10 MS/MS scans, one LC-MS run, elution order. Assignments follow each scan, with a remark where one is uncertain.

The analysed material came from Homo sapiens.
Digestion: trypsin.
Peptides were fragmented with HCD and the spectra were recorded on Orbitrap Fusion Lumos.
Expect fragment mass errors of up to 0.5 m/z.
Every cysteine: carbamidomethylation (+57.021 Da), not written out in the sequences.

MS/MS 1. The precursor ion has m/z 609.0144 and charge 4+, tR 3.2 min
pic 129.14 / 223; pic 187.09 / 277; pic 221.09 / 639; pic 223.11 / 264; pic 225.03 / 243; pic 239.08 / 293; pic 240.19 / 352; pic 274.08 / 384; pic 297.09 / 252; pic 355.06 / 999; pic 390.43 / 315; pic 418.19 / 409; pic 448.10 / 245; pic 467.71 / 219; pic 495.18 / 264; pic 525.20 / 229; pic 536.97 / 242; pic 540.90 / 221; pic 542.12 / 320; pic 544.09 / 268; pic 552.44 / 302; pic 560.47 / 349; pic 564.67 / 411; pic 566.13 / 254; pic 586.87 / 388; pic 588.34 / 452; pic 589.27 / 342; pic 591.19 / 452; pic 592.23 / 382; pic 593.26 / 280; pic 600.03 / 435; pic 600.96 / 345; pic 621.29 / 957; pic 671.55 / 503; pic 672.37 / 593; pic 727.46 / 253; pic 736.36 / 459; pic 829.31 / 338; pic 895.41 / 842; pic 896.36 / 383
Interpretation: EKSSQESGEETGSQ[+0.9840]ENHPQESK
Probability correct: 35%
Also possible: EKSSQESGEETGSQENHPQ[+0.9840]ESK 25%; EKSSQESGEETGSQEN[+0.9840]HPQESK 20%
The doubt is over which residue is modified.
Fragment ions (first sequence):
y1-H2O	129.14
y5	588.34
y11²⁺	621.29
y13-H2O²⁺	727.46
y13²⁺	736.36
y15²⁺	829.31

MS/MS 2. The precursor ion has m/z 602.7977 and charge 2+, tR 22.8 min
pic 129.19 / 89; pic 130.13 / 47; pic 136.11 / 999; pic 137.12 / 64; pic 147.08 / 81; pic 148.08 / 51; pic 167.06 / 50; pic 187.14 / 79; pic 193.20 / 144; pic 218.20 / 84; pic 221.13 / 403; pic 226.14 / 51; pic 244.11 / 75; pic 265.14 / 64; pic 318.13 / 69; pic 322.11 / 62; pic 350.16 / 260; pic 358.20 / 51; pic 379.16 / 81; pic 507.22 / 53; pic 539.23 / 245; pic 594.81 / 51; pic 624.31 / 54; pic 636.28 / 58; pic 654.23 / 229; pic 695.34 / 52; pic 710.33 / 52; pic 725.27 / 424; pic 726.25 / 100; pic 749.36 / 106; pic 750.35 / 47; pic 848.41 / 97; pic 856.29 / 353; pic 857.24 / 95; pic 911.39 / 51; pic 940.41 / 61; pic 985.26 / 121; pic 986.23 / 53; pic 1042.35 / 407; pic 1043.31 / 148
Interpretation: ENIVIQ[+0.9840]CEAK
Probability correct: 90%
Fragment ions:
y1-H2O	129.19
y1	147.08
y2	218.20
b2-H2O	226.14
b2	244.11
y4	507.22
y5	636.28
y6	749.36
y6 isotope	750.35
y7	848.41

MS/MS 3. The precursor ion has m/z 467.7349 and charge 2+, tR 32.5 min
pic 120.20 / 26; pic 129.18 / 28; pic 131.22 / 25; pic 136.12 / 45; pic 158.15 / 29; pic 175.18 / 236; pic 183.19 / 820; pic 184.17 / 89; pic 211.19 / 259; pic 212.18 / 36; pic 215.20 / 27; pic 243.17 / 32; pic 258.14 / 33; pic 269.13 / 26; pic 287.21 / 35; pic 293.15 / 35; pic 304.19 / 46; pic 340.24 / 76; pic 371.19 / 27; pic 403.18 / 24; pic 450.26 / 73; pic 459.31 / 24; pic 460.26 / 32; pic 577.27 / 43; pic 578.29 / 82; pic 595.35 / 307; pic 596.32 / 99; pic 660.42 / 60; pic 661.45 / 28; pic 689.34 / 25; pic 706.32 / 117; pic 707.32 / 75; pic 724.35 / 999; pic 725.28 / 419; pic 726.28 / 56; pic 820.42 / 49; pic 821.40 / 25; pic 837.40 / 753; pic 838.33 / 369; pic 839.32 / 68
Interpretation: PLEQYER
Probability correct: 99%
Fragment ions:
immonium Y	136.12
y1-NH3	158.15
y1	175.18
a2	183.19
b2	211.19
y2-NH3	287.21
y2	304.19
b3	340.24
y4-H2O	577.27
y4-NH3	578.29
y4	595.35
y4 isotope	596.32
y5-H2O	706.32
y5	724.35
y5 isotope	725.28
y6-NH3	820.42
y6-NH3 isotope	821.40
y6	837.40
y6 isotope	838.33

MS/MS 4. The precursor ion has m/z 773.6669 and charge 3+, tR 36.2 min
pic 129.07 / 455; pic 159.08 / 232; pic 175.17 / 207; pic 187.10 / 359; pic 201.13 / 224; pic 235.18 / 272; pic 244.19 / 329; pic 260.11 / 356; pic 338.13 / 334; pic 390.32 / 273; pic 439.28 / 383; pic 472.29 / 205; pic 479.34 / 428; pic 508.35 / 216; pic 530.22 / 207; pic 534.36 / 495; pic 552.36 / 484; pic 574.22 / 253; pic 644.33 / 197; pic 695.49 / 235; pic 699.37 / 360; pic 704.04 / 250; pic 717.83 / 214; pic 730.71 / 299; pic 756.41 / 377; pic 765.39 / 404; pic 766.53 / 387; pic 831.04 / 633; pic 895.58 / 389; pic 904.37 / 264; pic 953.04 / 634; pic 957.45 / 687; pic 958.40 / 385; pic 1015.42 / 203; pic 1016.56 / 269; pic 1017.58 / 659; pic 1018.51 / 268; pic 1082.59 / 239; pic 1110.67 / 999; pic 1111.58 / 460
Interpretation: none found

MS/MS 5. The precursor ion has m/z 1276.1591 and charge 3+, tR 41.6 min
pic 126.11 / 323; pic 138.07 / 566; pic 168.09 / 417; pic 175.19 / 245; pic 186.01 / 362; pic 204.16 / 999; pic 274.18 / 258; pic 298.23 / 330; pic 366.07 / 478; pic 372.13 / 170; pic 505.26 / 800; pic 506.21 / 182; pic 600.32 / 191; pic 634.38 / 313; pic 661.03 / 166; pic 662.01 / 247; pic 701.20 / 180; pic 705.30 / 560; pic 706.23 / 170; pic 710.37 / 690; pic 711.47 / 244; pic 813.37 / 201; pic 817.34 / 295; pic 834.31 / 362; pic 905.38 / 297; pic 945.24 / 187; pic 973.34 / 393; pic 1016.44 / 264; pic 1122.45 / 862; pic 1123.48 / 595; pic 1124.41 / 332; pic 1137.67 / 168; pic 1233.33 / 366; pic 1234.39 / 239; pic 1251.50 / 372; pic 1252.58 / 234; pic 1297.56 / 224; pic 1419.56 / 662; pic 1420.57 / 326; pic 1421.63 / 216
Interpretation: CPGCGQ[+0.9840]GVQAGCPGGCVEEEDGGSPAEGCAEAEGCLR via the M+1 peak
Probability correct: 90%
Fragment ions:
y1	175.19
y4	505.26
y4 isotope	506.21
y5	634.38
y12²⁺	662.01
b7-NH3	701.20
y6	705.30
y6 isotope	706.23
y13²⁺	710.37
b8 or y7-NH3	817.34
y7	834.31
y8	905.38
b9	945.24
b10	1016.44
y10	1122.45
y10 isotope	1123.48
b12	1233.33
b12 isotope	1234.39
y11	1251.50
y13	1419.56
y13 isotope	1420.57

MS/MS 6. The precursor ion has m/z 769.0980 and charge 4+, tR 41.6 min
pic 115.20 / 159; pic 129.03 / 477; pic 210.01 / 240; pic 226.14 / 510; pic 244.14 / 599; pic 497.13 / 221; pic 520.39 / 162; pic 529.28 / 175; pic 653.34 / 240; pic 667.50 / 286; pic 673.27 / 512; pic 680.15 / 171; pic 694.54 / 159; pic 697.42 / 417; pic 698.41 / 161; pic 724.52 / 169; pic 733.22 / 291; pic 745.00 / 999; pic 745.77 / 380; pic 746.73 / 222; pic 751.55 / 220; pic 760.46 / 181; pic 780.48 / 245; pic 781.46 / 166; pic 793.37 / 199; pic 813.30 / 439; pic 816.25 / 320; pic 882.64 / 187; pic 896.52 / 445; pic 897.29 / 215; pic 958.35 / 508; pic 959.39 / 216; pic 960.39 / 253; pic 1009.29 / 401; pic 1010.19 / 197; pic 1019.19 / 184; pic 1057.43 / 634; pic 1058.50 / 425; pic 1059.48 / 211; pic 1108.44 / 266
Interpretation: KLYDYCDVPQ[+0.9840]CAAPSFDCGKPQVEPK
Probability correct: 35%
Also possible: KLYDYCDVPQCAAPSFDCGKPQ[+0.9840]VEPK 25%
The doubt is over which residue is modified.
Fragment ions (first sequence):
y1-H2O	129.03
y2-H2O	226.14
y2	244.14
y13³⁺	497.13
b4	520.39
b8²⁺	529.28
y18³⁺	673.27
y6	697.42
y6 isotope	698.41
y13²⁺	745.00
y14²⁺	780.48
b13²⁺ or b20³⁺	793.37
y15²⁺	816.25
y8	882.64
b7	958.35
b7 isotope	959.39
y17²⁺	960.39
y18²⁺	1009.29
b8	1057.43

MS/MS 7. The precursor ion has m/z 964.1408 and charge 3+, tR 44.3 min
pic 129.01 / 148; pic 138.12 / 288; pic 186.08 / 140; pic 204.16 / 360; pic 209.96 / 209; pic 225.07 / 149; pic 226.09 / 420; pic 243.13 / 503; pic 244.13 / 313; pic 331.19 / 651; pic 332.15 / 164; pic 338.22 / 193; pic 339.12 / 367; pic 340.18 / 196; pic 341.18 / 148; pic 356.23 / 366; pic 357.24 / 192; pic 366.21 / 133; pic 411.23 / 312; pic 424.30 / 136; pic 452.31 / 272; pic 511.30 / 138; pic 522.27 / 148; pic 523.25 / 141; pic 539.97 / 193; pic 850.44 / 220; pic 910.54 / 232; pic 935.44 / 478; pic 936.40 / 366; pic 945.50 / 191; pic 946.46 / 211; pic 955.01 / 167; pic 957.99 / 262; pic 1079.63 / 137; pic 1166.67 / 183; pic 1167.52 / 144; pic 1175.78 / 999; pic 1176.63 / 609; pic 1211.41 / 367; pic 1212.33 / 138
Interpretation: QNLLAPQN[+0.9840]AVSSEETNDFKQETLPSK via the M+1 peak
Probability correct: 35%
Also possible: QNLLAPQNAVSSEETNDFKQ[+0.9840]ETLPSK via the M+1 peak 10%; QNLLAPQ[+0.9840]N[+0.9840]AVSSEETNDFKQETLPSK 5%
Fragment ions (first sequence):
y1-H2O	129.01
b2-H2O	225.07
b2-NH3	226.09
b2	243.13
y3	331.19
b3-NH3	339.12
b3	356.23
b4-NH3	452.31
b5-H2O	522.27
precursor-H2O³⁺	957.99
y21-H2O²⁺	1166.67
y21²⁺	1175.78
y22²⁺	1211.41

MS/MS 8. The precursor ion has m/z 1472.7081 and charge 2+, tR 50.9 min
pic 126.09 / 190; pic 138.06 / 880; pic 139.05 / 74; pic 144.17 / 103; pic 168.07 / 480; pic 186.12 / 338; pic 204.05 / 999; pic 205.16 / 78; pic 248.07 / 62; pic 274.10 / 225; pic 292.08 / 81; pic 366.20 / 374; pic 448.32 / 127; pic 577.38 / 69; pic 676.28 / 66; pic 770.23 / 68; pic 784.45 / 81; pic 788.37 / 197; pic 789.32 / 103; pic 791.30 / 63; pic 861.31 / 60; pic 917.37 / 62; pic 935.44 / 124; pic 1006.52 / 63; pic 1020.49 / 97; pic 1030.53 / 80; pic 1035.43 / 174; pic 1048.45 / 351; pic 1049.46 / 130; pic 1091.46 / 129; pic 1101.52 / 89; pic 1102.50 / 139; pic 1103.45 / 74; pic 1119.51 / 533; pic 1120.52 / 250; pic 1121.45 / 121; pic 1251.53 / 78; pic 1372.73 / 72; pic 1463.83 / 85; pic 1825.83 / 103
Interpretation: KLSENTDFLAPGVSSFTDSNQ[+0.9840]QESITK
Probability correct: 55%
Also possible: KLSENTDFLAPGVSSFTDSN[+0.9840]QQESITK 15%; KLSENTDFLAPGVSSFTDSNQQ[+0.9840]ESITK 15%
The doubt is over which residue is modified.
Fragment ions (first sequence):
y2	248.07
y4	448.32
y5	577.38
b7-H2O	770.23
b7	788.37
b7 isotope	789.32
b8-H2O	917.37
b8	935.44
a9	1020.49
b9-H2O	1030.53
y9	1035.43
b9	1048.45
b9 isotope	1049.46
a10	1091.46
b10-H2O	1101.52
b10-NH3	1102.50
b10-NH3 isotope	1103.45
b10	1119.51
b10 isotope	1120.52
y11	1251.53
b13	1372.73
precursor-H2O²⁺	1463.83
y17	1825.83

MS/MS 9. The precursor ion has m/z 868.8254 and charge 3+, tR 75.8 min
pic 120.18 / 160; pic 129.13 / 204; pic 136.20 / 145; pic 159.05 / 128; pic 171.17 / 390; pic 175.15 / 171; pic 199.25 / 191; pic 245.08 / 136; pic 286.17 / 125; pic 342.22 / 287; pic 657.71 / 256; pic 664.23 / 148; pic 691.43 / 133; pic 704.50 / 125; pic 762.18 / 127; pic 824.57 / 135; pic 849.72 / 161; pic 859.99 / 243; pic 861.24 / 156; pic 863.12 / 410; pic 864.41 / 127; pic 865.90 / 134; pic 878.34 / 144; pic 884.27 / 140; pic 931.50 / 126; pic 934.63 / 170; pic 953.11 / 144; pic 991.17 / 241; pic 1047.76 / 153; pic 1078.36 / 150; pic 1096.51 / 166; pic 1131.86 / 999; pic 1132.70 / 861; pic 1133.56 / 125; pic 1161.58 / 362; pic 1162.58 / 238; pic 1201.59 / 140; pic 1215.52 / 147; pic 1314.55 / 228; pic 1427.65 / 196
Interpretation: ANRPFLVFIREVPLNTIIFMGR via the M+1 peak
Probability correct: 40%
Fragment ions:
immonium F	120.18
y1	175.15
b3	342.22
b15²⁺	884.27
b16²⁺	934.63
y16²⁺	953.11
b17²⁺	991.17
b18²⁺	1047.76
y19²⁺	1131.86
y10	1161.58
y10 isotope	1162.58
b21²⁺	1215.52

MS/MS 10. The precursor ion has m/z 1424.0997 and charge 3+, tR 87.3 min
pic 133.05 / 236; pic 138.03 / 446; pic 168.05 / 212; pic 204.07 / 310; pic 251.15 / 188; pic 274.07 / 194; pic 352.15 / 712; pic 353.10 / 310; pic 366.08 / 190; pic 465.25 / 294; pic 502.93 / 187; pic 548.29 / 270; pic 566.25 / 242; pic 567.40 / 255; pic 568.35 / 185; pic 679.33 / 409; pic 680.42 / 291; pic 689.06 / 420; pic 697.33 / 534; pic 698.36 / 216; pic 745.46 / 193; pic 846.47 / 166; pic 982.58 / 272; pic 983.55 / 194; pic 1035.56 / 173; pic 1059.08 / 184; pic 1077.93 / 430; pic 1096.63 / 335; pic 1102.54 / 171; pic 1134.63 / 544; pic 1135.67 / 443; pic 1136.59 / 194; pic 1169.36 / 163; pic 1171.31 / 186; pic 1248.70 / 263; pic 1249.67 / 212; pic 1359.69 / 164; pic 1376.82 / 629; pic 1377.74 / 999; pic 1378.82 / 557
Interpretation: TIHLTMPQ[+0.9840]LVLQGSYDLQDLLAQAELPAILHTELNLQ[+0.9840]K
Probability correct: 40%
Also possible: TIHLTMPQ[+0.9840]LVLQGSYDLQDLLAQAELPAILHTELN[+0.9840]LQK 10%; TIHLTMPQLVLQGSYDLQDLLAQAELPAILHTELN[+0.9840]LQK via the M+1 peak 10%; TIHLTMPQLVLQ[+0.9840]GSYDLQDLLAQAELPAILHTELNLQ[+0.9840]K 10%
Fragment ions (first sequence):
b3	352.15
b4	465.25
b5-H2O	548.29
b5	566.25
b6-H2O	679.33
b12²⁺	689.06
b6	697.33
b6 isotope	698.36
y6	745.46
y7	846.47
y19²⁺	1059.08
b19²⁺	1077.93
y9	1096.63
b20²⁺	1134.63
y21-H2O²⁺	1171.31
b11	1248.70
b11 isotope	1249.67
b12-NH3 or y12-H2O	1359.69
b12	1376.82
y12	1377.74
y12 isotope	1378.82